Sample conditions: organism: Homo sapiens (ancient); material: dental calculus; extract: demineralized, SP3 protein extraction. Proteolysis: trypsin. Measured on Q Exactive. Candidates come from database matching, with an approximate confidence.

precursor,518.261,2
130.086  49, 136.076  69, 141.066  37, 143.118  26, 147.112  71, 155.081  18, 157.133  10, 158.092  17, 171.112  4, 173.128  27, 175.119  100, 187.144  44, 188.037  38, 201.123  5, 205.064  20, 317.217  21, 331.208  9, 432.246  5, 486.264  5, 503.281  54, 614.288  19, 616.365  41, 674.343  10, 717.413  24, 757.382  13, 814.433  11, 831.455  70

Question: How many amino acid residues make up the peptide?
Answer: 10 residues.

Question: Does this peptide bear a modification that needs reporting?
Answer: Yes, the peptide carries oxidation on M2.

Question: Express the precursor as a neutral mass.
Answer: Take the m/z, subtract 1.00728, multiply what remains by 2, and you get 1034.507 Da.

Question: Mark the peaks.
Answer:
147.112 y1 +K
317.217 y3 +AV
432.246 y4 +D
503.281 y5 +A
616.365 y6 +L
717.413 y7 +T
831.455 y8 +N
205.064 b2 +GM[Oxidation]
130.086 y1-NH3
814.433 y8-NH3
141.066 b2-CH4SO
486.264 precursor-CH4SO^2+
143.118 int. AV-CO
171.112 int. AV

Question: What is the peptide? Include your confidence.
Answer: GM[Oxidation]NTLADAVK
Match probability: 99%
Other possibilities: none found

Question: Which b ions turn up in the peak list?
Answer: b2.

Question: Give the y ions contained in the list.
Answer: y1, y3, y4, y5, y6, y7 and y8.

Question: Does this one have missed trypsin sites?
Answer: None.

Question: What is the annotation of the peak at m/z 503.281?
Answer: The annotation at m/z 503.281 is y5, which stands for the last 5 residues (ADAVK), charge 1+.